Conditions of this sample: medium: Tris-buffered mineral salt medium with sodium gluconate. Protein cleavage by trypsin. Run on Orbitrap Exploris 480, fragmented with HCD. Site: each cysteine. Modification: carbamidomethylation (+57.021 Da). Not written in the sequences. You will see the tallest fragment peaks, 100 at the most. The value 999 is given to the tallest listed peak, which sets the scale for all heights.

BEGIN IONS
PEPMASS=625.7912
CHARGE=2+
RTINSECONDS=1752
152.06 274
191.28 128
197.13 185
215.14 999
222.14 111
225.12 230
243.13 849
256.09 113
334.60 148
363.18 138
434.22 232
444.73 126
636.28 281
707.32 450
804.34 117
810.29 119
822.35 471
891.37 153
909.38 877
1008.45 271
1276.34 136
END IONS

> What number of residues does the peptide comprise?
12 residues.

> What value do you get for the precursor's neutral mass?
It comes to 1249.568 Da, via (m/z − 1.00728) × 2.

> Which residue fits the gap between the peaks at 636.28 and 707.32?
The gap is 71.04, which matches alanine (A), residue mass 71.04.

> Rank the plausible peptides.
ELVSN[+0.9840]ASDATDK
Certainty: almost certain, 99%

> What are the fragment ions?
a(2): 215.14
b(2)-H2O: 225.12
b(2): 243.13
y(3): 363.18
y(4): 434.22
y(6): 636.28
y(7): 707.32
y(8)-H2O: 804.34
y(8): 822.35
y(9)-H2O: 891.37
y(9): 909.38
y(10): 1008.45

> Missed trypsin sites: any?
Count: 0.

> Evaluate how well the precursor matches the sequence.
Using the theoretical m/z of 625.7910, one obtains an error of +0.4 ppm.

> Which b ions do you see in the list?
b2.